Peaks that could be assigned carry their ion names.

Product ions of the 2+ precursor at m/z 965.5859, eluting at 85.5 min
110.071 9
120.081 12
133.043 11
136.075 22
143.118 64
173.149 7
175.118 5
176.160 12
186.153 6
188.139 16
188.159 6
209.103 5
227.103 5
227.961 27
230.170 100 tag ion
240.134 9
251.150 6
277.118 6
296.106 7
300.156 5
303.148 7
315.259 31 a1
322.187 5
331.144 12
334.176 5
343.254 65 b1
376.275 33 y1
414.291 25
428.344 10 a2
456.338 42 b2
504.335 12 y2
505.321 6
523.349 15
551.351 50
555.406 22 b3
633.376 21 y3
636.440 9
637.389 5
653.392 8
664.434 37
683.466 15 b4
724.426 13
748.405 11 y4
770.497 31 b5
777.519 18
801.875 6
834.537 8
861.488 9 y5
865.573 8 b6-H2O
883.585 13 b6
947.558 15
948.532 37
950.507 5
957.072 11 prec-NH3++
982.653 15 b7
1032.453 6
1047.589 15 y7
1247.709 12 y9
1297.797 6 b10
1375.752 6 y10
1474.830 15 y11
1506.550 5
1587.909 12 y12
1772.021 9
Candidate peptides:
1. (tmt)-LIVQSIVSIDEQK(tmt) [99%]
Calculated monoisotopic mass: 1929.1552 Da
Precursor error: +1.0 ppm
Intensity explained: 49%
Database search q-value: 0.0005
Protein's organism: Drosophila melanogaster
Observed mass: 1929.157 Da
Specificity: one end was not made by the enzyme
Residues the ladder does not order: none

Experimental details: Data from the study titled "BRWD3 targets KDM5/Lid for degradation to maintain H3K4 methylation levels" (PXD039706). Species sampled: Drosophila melanogaster. The sample: material: embryos; time: 18-24 h after egg laying; extract: anti-HA immunoprecipitation; mixed conditions: BRWD3-HA IP and Oregon-R control IP, 3 replicates each. Protease for the digest: trypsin. Acquisition details: instrument Orbitrap Fusion, fragmentation HCD.